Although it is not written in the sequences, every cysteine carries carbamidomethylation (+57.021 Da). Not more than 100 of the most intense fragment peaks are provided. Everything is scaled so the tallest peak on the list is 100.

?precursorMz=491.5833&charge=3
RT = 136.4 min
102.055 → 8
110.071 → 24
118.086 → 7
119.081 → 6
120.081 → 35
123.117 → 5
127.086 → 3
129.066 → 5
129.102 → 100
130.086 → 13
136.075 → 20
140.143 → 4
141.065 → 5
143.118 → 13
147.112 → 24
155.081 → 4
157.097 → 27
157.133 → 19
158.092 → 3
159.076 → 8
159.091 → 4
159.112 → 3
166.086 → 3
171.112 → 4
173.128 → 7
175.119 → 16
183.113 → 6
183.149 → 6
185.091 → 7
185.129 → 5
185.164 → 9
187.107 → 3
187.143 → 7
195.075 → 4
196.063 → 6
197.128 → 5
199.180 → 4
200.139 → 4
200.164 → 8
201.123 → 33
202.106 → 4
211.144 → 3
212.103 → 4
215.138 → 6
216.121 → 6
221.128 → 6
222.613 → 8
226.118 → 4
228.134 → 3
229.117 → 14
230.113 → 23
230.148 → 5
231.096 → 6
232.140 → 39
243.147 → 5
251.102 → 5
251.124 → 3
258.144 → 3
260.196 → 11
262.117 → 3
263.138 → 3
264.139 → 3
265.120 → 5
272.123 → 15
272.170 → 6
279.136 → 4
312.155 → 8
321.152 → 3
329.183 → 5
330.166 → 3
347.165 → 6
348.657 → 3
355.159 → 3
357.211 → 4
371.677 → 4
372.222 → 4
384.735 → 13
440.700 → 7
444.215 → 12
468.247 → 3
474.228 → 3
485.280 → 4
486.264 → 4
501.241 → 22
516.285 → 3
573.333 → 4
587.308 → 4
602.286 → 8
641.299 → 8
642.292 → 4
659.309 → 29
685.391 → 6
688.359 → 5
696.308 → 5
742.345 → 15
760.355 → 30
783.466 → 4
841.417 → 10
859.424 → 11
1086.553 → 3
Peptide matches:
- GVDITQVTGTGPDGR (99%)
PTMs: none; Precursor mass error: +0.9 ppm; Explained intensity: 56%; Bonds covered: 11 of 14; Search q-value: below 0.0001; Species: Danio rerio; Order not shown by the fragments: G1-V2, I4-Q6
Peak identities:
129.102: a2
232.140: y2
201.123: int(VT)
760.355: y8
659.309: y7
157.097: b2
230.113: int(TQ)
501.241: y5
175.119: y1
742.345: y8-18
272.123: b3
229.117: int(DI)
444.215: y4
859.424: y9
841.417: y9-18
641.299: y7-18
159.076: int(TG)
602.286: y6
222.613: y4^2
312.155: int(DIT-18)
187.143: int(IT-28)
173.128: int(VT-28)
183.113: int(VT-18)
347.165: y3
215.138: int(IT)
197.128: int(IT-18)
141.065: int(TG-18)
329.183: int(TQV)
200.139: int(QV-28)
212.103: int(TQ-18)
371.677: y8-18^2
155.081: int(GP)
127.086: int(GP-28)
228.134: int(QV)
330.166: int(DIT)
158.092: y1-17
251.124: y5^2
258.144: int(VTG)
468.247: b5-18
321.152: y7-18^2

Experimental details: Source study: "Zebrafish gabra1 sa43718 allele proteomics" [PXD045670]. organism=Danio rerio. The sample: material: whole brain homogenate. Enzymatic digestion was performed using trypsin. The experiment used Q Exactive as its mass spectrometer.